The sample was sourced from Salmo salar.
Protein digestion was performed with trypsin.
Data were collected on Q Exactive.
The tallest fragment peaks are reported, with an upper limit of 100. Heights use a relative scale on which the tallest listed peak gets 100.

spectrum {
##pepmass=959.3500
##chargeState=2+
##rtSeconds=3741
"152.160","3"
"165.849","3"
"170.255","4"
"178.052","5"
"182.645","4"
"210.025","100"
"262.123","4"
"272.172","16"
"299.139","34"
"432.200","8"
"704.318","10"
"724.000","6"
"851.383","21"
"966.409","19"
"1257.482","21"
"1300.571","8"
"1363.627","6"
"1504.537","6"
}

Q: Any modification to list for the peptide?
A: Yes, report carbamidomethylation on C5, carbamidomethylation on C6 and carbamidomethylation on C13.

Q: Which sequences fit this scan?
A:
#1 YYSSC[Carbamidomethyl]C[Carbamidomethyl]MDFNSAC[Carbamidomethyl]PR | 0.90

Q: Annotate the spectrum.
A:
| m/z | ion |
|---|---|
| 272.172 | y2 |
| 299.139 | a2 |
| 432.200 | y3 |
| 704.318 | y6 |
| 851.383 | y7 |
| 966.409 | y8 |
| 1257.482 | y10 |
| 1504.537 | y12 |